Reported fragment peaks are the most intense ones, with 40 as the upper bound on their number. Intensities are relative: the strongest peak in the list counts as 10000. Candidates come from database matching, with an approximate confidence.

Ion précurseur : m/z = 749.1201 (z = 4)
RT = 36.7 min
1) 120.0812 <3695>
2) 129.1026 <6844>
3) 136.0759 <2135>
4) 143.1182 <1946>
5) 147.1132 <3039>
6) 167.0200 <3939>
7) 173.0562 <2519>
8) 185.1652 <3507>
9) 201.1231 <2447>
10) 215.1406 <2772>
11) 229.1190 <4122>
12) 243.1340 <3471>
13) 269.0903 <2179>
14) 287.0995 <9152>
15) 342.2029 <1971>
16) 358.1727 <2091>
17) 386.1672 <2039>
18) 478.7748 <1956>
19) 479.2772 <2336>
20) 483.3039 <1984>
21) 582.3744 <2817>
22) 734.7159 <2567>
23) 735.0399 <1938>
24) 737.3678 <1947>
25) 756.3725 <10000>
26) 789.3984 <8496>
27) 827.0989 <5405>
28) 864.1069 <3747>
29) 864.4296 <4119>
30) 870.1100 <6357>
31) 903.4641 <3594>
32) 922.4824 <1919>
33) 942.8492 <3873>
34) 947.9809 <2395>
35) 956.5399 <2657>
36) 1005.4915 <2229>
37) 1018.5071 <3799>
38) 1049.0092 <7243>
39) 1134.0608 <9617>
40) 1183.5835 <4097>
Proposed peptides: {"DGNVELVGLSDMNKDRLNEVSEEFGVK": 0.90}
Modified residues: none | Calculated mass: 2992.4448 Da | Precursor error: +2.2 ppm | Intensity explained: 68% | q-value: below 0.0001 | Protein match: UDP-N-acetylglucosamine 3-dehydrogenase (MMP0352, Q6M0B9) | Position in protein: 26-52 | Order taken from the database: D1-G2, M12-V26
What each peak is:
1) 120.0812 <3695> (imm F)
2) 129.1026 <6844> (y1-H2O)
3) 136.0759 <2135> (?)
4) 143.1182 <1946> (?)
5) 147.1132 <3039> (y1)
6) 167.0200 <3939> (?)
7) 173.0562 <2519> (b2)
8) 185.1652 <3507> (?)
9) 201.1231 <2447> (internal LS)
10) 215.1406 <2772> (internal EL-CO)
11) 229.1190 <4122> (internal VE)
12) 243.1340 <3471> (internal EL)
13) 269.0903 <2179> (b3-H2O)
14) 287.0995 <9152> (b3)
15) 342.2029 <1971> (internal VEL)
16) 358.1727 <2091> (a4)
17) 386.1672 <2039> (b4)
18) 478.7748 <1956> (?)
19) 479.2772 <2336> (?)
20) 483.3039 <1984> (?)
21) 582.3744 <2817> (?)
22) 734.7159 <2567> (?)
23) 735.0399 <1938> (?)
24) 737.3678 <1947> (y19+++)
25) 756.3725 <10000> (y20+++)
26) 789.3984 <8496> (y21+++)
27) 827.0989 <5405> (y22+++)
28) 864.1069 <3747> (?)
29) 864.4296 <4119> (?)
30) 870.1100 <6357> (y23+++)
31) 903.4641 <3594> (?)
32) 922.4824 <1919> (?)
33) 942.8492 <3873> (?)
34) 947.9809 <2395> (y16++)
35) 956.5399 <2657> (?)
36) 1005.4915 <2229> (y17++)
37) 1018.5071 <3799> (?)
38) 1049.0092 <7243> (y18++)
39) 1134.0608 <9617> (y20++)
40) 1183.5835 <4097> (y21++)

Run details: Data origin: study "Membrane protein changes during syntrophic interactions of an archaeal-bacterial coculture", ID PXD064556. The study covers Nitratidesulfovibrio vulgaris str. Hildenborough and Methanococcus maripaludis S2. Sample conditions: treatment: monoculture; material: whole cells; medium: CCMA medium, anaerobic, 37 °C; time: stationary phase. The digesting enzyme was trypsin. Precursors were fragmented using HCD; instrument: Orbitrap Exploris 480.